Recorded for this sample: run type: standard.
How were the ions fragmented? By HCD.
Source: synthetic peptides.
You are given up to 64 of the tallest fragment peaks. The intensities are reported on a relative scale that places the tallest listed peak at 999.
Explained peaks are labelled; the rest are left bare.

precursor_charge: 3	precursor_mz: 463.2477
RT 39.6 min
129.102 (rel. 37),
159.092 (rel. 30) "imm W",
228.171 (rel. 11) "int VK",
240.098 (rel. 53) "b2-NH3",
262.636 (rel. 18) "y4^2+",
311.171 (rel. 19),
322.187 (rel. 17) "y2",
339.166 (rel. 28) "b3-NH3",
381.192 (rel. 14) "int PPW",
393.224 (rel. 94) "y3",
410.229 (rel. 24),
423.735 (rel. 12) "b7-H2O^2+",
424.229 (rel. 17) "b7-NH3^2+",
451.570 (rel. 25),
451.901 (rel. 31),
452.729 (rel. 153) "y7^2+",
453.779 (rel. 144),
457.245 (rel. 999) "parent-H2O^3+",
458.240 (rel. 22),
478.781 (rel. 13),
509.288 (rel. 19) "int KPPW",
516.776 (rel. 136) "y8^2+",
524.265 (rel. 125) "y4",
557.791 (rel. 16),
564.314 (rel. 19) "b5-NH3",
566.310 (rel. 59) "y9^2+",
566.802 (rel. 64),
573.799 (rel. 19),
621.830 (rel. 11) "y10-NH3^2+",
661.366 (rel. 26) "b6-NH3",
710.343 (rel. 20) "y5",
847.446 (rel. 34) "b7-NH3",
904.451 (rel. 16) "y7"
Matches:
1) QQVKPPWMAFR - confident
Modifications: none
Monoisotopic mass: 1386.7231 Da
Precursor mass error: -1.3 ppm
Share of listed intensity explained: 82%
Backbone bonds with an ion: 7 of 10
Precursor neutral mass: 1386.721 Da
Residues whose order the peaks leave open: F10-R11